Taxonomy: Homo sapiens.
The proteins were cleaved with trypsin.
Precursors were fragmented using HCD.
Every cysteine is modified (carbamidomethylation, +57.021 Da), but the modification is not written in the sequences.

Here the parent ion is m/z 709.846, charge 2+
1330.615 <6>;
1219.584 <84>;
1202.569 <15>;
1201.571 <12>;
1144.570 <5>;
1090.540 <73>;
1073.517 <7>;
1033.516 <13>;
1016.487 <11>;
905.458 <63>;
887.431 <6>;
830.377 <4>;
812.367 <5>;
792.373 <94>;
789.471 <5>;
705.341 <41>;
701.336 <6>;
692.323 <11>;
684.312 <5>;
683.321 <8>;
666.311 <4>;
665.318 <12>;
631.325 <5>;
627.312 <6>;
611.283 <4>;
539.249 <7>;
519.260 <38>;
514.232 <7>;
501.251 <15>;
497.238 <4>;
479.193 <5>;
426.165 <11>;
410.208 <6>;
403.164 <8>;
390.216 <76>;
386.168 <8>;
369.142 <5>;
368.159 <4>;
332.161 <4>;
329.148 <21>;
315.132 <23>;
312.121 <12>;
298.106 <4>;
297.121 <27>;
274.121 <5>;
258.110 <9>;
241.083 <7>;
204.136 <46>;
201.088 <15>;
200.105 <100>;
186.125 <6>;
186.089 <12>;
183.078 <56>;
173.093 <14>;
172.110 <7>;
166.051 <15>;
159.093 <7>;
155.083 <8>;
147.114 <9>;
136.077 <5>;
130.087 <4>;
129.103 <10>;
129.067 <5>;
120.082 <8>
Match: AQEGQLSWEWGK 99%
Mods: none | Molecular formula: C64H91N17O20 | Matched intensity: 84% | Measured neutral mass: 1417.677 Da
Peaks accounted for:
- y1, 147.114
- y2, 204.136
- y3, 390.216
- y4, 519.260
- y5, 705.341
- y6, 792.373
- y7, 905.458
- y8, 1033.516
- y9, 1090.540
- y10, 1219.584
- b2, 200.105
- b3, 329.148
- b4, 386.168
- b5, 514.232
- b6, 627.312
- y1-H2O, 129.103
- y1-NH3, 130.087
- y2-H2O, 186.125
- y4-H2O, 501.251
- y8-NH3, 1016.487
- y9-NH3, 1073.517
- y10-H2O, 1201.571
- y11-NH3, 1330.615
- y11-H2O++, 665.318
- b2-NH3, 183.078
- b3-NH3, 312.121
- b4-H2O, 368.159
- b4-NH3, 369.142
- a2, 172.110
- precursor-NH3++, 701.336
- int(GQ), 186.089
- int(QE), 258.110
- int(SW), 274.121
- int(QEG-H2O), 297.121
- int(QEG), 315.132
- int(SWE), 403.164
- Imm-W, 159.093
- y10-H2O 13C, 1202.569